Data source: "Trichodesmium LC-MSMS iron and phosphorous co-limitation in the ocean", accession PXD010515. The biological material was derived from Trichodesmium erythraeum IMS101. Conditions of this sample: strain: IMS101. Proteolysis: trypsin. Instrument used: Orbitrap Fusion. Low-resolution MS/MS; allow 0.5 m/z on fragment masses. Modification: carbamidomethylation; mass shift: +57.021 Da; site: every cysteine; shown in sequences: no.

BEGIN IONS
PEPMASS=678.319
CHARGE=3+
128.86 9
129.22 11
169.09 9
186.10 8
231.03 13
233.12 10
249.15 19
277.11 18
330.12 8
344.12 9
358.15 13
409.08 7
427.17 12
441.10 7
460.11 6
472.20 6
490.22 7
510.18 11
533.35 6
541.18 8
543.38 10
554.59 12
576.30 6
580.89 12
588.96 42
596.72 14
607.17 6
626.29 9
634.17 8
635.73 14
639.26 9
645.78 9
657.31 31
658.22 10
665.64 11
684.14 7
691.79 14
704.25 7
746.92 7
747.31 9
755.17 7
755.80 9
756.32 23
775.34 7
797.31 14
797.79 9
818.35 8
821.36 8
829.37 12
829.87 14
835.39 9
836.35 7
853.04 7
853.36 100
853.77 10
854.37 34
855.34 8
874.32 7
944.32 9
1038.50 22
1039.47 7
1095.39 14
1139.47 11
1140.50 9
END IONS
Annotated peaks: 409.08 y3 +AM(diox)R, 510.18 y4 +T, 657.31 y5 +F, 756.32 y6 +V, 853.36 y7 +P, 427.17 y7++, 1038.50 y9 +GK, 1139.47 y10 +T, 691.79 y12++ +NQ, 755.80 y13++ +E, 829.87 y14++ +M(ox), 277.11 b2 +EF, 835.39 y7-H2O, 746.92 y13-H2O++, 358.15 b3-H2O, 249.15 a2, 634.17 b5-H2O or y11++, 639.26 b11++ or y5-H2O, 658.22 y5 isotope, 1039.47 y9 isotope, 1140.50 y10 isotope
Peptide: EFVM(ox)ENQTGKPVFTAM(diox)R
Confidence: 0.85
Modifications: oxidation on M4 and dioxidation on M16
Formula: C87H137N23O29S2
Explained intensity: 45%
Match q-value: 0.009
Protein: Ketol-acid reductoisomerase (NADP(+)) (ilvC, Q10WP7)
Protein positions: 290-306
Neutral mass: 2031.935 Da